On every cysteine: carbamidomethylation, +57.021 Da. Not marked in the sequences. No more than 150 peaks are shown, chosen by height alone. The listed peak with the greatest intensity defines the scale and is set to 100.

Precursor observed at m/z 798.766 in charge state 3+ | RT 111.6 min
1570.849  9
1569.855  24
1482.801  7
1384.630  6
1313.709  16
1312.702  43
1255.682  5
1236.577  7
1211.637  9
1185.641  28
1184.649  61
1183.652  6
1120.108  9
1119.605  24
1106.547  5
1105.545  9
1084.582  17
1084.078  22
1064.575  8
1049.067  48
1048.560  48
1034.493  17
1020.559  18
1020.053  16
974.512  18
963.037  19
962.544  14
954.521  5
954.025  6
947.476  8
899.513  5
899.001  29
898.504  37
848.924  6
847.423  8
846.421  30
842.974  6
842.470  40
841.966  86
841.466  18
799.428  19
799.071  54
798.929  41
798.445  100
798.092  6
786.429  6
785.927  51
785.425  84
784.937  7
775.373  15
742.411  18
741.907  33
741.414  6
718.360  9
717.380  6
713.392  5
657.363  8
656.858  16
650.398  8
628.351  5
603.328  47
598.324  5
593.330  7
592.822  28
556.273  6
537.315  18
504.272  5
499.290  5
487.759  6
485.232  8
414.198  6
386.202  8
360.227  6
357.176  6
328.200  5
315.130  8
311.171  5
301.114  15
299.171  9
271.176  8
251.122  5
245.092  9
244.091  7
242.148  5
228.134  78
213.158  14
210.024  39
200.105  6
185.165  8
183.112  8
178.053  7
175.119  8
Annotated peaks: 175.12 y1, 200.11 int AAG, 228.13 b3, 242.15 int QL, 244.09 int DQ, 271.18 y2-NH3, 299.17 b4, 301.11 int GDQ, 315.13 int AAGD, 357.18 int DQL, 414.20 int GDQL, 487.76 y9++, 592.82 y11++, 603.33 y5, 628.35 y12++, 656.86 y13++, 657.36 y13++ 13C, 713.39 y14++, 718.36 y6, 741.91 y15++, 742.41 y15++ 13C, 775.37 y7, 785.43 y16++, 785.93 y16++ 13C, 786.43 y16++ 13C2, 841.97 y17++, 842.47 y17++ 13C, 842.97 y17++ 13C2, 846.42 y8, 847.42 y8 13C, 898.50 y18++, 899.00 y18++ 13C, 954.03 y19-NH3++, 954.52 y19-NH3++ 13C, 962.54 y19++, 974.51 y9, 1020.05 y20++, 1020.56 y20++ 13C, 1048.56 y21++, 1049.07 y21++ 13C, 1064.58 b12-H2O, 1084.08 y22++, 1084.58 y22++ 13C, 1119.61 y23++, 1120.11 y23++ 13C, 1184.65 y11, 1255.68 y12, 1312.70 y13, 1313.71 y13 13C, 1482.80 y15, 1569.86 y16, 1570.85 y16 13C
Call: GVAAGDQLISGIGAPIKAGN(+0.98)SMPLR (confidence 0.98)
PTMs: deamidation on N20
Calculated mass: 2393.2737 Da
Bonds covered: 19 of 24
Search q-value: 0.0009
Protein match: Large ribosomal subunit protein uL2 (rplB, Q9HWD8)
Residues: 109-133
Taxon: Pseudomonas aeruginosa
Neutral mass: 2393.276 Da
Order not fixed by the main ion series: G1-V2, P15-I16, S21-L24

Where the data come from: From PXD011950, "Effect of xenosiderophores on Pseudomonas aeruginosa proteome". Sample from Pseudomonas aeruginosa PAO1. Experimental condition: strain: PAO1; material: cell lysate; medium: iron-starvation medium. Digest: trypsin. Mass spectrometer: Q Exactive.